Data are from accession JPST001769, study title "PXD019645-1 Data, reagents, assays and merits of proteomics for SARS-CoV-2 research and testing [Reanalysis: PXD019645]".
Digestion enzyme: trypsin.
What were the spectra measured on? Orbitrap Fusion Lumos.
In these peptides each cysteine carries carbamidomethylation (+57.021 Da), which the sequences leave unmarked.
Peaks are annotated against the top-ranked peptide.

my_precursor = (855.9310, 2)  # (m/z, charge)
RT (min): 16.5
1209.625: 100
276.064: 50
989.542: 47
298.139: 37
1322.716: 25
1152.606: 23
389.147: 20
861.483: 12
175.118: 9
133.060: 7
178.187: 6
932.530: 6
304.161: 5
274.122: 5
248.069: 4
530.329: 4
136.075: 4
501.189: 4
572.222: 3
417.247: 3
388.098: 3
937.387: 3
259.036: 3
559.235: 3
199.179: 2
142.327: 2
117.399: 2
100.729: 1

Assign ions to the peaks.
136.075 -> immonium Y; 175.118 -> y_1; 248.069 -> a_2; 274.122 -> int CL; 276.064 -> b_2; 304.161 -> y_2; 389.147 -> b_3; 417.247 -> y_3; 530.329 -> y_4; 861.483 -> y_7; 932.530 -> y_8; 989.542 -> y_9; 1152.606 -> y_10; 1209.625 -> y_11; 1322.716 -> y_12

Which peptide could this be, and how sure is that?
DCLIGYGASMLLLER - confident, 99%

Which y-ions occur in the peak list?
y1, y2, y3, y4, y7, y8, y9, y10, y11 and y12.

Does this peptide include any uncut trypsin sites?
Missed sites: 0.

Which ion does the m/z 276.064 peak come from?
Assignment for m/z 276.064: b_2, i.e. the first 2 residues (DC), charge 1+.

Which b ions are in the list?
b2 and b3.